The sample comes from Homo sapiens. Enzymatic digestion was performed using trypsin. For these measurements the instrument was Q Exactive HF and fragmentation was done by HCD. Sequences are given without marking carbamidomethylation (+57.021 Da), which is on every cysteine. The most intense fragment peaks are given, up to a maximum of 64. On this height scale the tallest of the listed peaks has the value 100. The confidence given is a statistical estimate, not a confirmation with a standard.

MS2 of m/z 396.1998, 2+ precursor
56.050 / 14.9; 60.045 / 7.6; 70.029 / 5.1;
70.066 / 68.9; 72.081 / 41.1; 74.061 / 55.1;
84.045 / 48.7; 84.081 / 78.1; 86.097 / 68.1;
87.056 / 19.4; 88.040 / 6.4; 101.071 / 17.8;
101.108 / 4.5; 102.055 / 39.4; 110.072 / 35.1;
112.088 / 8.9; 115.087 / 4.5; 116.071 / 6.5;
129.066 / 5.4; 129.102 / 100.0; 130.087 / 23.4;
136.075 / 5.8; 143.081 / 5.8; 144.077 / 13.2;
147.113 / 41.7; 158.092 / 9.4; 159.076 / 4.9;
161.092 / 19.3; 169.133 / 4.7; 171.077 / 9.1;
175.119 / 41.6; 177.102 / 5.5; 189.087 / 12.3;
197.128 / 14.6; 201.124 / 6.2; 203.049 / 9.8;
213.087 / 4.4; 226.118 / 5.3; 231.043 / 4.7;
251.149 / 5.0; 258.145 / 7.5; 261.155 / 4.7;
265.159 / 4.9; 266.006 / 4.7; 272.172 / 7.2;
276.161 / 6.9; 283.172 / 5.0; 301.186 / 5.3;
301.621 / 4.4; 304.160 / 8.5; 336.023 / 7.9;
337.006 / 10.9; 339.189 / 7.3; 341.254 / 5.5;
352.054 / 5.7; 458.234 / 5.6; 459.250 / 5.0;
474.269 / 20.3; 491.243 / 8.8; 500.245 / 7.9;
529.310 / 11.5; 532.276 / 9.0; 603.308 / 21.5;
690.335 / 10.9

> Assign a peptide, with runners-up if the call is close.
TSEGLER, strong

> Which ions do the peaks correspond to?
175.119 = y1 | 304.160 = y2 | 474.269 = y4 | 603.308 = y5 | 690.335 = y6 | 189.087 = b2 | 158.092 = y1-17 | 171.077 = b2-18 | 74.061 = a1 | 161.092 = a2 | 60.045 = S immonium | 84.045 = E-18 immonium | 86.097 = L/I immonium | 102.055 = E immonium | 112.088 = R-17 immonium

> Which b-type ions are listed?
b2.